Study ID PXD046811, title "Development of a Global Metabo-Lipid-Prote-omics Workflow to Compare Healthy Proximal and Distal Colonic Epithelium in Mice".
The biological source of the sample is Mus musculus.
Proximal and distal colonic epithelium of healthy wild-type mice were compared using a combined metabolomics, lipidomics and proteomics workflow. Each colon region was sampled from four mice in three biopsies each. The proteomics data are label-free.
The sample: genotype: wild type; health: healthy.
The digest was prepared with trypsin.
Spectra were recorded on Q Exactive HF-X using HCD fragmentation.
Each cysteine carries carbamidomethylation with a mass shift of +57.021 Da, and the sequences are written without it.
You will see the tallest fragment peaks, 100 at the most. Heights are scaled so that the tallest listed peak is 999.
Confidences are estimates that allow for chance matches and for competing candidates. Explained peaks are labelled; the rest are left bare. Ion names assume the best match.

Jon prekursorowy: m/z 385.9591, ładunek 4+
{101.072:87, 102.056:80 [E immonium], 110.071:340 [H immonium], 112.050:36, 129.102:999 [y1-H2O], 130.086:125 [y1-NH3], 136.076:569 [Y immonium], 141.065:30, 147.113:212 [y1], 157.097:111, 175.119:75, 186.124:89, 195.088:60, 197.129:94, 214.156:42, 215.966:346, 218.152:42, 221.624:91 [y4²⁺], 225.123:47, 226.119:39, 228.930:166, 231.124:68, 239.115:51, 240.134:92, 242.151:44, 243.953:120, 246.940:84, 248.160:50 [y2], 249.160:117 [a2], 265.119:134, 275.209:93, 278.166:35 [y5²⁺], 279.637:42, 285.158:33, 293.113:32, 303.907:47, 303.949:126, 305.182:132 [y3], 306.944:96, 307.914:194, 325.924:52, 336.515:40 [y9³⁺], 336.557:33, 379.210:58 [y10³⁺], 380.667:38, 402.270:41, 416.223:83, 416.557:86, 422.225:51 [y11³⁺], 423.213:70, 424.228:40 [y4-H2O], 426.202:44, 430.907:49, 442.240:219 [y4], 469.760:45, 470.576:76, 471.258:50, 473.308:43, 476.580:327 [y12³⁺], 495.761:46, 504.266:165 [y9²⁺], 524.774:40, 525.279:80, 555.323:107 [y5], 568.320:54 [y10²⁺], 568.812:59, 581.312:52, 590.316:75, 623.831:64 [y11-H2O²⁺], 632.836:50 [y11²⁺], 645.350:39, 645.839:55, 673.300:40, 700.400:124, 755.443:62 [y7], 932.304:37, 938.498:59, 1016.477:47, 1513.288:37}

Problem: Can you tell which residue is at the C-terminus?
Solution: K (lysine).

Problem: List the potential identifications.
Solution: IYEKHDSLLHGTK
Confidence: confident, 99%
Could also be: none found